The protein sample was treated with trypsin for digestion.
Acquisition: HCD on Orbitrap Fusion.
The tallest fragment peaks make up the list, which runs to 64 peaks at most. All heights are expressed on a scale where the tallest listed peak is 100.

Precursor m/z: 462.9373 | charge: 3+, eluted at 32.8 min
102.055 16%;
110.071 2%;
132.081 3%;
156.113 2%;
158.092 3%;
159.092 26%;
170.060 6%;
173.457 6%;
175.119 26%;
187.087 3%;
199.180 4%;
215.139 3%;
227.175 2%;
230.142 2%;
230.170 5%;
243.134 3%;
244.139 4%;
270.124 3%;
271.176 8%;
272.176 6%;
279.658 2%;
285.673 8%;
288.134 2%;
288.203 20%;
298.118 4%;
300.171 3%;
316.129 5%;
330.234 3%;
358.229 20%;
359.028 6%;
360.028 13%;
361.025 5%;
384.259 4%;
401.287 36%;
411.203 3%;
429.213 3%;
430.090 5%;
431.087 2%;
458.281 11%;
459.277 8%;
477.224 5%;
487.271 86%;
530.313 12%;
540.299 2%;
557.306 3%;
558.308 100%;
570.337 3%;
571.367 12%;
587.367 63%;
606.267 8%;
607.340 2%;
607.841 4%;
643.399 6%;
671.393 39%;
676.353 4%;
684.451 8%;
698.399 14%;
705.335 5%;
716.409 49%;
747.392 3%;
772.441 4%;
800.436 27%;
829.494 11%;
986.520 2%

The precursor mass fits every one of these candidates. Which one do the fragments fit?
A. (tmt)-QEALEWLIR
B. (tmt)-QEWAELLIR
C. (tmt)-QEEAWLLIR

A. The b and y ion matches total 12 for A, 6 for B and 6 for C.

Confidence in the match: 99%
Peak annotations:
175.119: y1
288.203: y2
401.287: y3
587.367: y4
716.409: y5
829.494: y6
358.229: b1
487.271: b2
558.308: b3
671.393: b4
800.436: b5
986.520: b6
158.092: y1-NH3
271.176: y2-NH3
384.259: y3-NH3
570.337: y4-NH3
285.673: y4-NH3 2+
698.399: y5-H2O
540.299: b3-H2O
330.234: a1
459.277: a2
530.313: a3
643.399: a4
772.441: a5
199.180: internal LI-CO
215.139: internal LE-CO
227.175: internal LI
243.134: internal LE
272.176: internal WL-CO
288.134: internal EW-CO
298.118: internal EW-H2O
300.171: internal WL
316.129: internal EW
411.203: internal LEW-H2O
429.213: internal LEW
102.055: E immonium
159.092: W immonium
230.170: intact tag